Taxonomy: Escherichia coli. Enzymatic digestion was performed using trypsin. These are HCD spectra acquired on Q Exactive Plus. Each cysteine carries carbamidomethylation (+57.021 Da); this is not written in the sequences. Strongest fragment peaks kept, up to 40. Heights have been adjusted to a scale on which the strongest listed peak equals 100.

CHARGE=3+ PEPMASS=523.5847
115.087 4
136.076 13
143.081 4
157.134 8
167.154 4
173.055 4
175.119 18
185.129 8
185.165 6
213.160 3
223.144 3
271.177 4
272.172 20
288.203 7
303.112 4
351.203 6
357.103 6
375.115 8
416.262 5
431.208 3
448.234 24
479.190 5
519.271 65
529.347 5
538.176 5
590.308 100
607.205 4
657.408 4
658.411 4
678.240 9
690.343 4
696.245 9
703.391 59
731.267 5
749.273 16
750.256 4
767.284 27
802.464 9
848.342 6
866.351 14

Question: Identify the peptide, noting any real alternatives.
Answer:
* N[+0.9840]GSDYSAAVLAACLR - high, 99%

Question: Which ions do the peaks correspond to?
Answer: y5 at 590.308 | y4 at 519.271 | y6 at 703.391 | b8 at 767.284 | y3 at 448.234 | y1 at 175.119 | b8-18 at 749.273 | b9 at 866.351 | immonium Y at 136.076 | y7 at 802.464 | b7 at 696.245 | b7-18 at 678.240 | internal LA-28 at 157.134 | internal LA at 185.129 | b4 at 375.115 | y2 at 288.203 | internal VL-28 at 185.165 | b9-18 at 848.342 | b4-18 at 357.103 | b5 at 538.176 | internal AA-28 at 115.087 | b8-17 at 750.256 | internal AA at 143.081 | b6-18 at 607.205 | y2-17 at 271.177 | internal AAC at 303.112 | b2 at 173.055 | y3-17 at 431.208 | internal VL at 213.160